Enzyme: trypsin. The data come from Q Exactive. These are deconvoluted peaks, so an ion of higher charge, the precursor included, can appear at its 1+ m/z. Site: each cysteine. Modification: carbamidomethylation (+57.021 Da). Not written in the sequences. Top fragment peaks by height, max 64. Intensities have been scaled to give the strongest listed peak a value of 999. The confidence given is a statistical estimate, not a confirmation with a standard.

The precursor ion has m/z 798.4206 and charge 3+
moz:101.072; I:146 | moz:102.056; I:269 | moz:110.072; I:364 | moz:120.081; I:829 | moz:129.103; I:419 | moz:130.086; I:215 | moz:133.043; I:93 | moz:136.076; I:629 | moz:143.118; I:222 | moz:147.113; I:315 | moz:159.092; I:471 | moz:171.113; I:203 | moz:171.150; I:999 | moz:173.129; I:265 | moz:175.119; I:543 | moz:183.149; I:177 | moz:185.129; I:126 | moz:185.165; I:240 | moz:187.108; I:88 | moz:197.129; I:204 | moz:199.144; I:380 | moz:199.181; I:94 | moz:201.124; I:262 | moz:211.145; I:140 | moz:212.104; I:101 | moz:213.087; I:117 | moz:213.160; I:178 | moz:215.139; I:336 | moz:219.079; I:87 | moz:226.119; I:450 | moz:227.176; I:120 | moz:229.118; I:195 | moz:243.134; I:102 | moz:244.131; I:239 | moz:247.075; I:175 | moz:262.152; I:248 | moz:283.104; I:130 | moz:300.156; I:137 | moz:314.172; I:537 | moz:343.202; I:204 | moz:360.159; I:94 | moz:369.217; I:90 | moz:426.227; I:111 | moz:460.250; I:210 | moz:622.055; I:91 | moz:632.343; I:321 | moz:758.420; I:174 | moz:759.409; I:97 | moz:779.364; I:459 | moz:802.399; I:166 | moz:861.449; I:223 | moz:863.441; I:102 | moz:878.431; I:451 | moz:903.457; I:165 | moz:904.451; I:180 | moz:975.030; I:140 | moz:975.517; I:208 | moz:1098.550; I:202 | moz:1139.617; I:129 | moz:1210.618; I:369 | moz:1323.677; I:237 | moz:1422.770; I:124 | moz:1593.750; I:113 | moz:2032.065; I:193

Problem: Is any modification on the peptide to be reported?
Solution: No, nothing to report.

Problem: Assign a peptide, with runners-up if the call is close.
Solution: VVDMLNAEVVLGHITNLDEGVR
Chance of being right: 0.99

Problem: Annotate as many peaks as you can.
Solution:
175.119: y1
460.250: y4
802.399: y7
903.457: y8
1210.618: y11
1323.677: y12
1422.770: y13
861.449: y16++
975.030: y18++
199.144: b2
314.172: b3
171.150: a2
300.156: int AEV
360.159: int DML
102.056: imm E
110.072: imm H